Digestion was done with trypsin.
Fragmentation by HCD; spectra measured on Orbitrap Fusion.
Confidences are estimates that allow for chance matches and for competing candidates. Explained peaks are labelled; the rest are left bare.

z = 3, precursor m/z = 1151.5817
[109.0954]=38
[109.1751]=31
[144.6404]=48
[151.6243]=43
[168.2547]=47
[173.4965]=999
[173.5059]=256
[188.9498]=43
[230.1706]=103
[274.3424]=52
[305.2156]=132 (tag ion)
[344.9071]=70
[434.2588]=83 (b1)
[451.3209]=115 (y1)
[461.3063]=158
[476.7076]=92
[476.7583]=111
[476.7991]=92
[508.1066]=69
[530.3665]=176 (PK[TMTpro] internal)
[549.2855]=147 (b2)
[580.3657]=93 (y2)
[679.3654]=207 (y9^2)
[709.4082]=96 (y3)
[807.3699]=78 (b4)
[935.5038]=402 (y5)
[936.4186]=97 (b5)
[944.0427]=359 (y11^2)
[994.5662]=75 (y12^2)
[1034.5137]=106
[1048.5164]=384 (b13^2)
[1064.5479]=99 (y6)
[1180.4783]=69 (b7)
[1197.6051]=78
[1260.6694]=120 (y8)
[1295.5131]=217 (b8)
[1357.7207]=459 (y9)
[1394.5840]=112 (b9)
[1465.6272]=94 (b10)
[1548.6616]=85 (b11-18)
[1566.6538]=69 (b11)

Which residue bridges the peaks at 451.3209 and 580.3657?
Delta = 129.0448; match: glutamate (E) (residue mass 129.0426).

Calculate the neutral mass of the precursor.
The m/z less the proton mass (1.00728), all multiplied by 3, is 3451.723 Da.

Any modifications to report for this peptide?
Yes, modified as follows: a TMTpro tag on the N-terminus, a TMTpro tag on K13 and a TMTpro tag on K22.

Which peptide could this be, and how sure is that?
[TMTpro]-EDEEEEDDVATPK[TMTpro]PPVEPEEEK[TMTpro] (prob. 99%)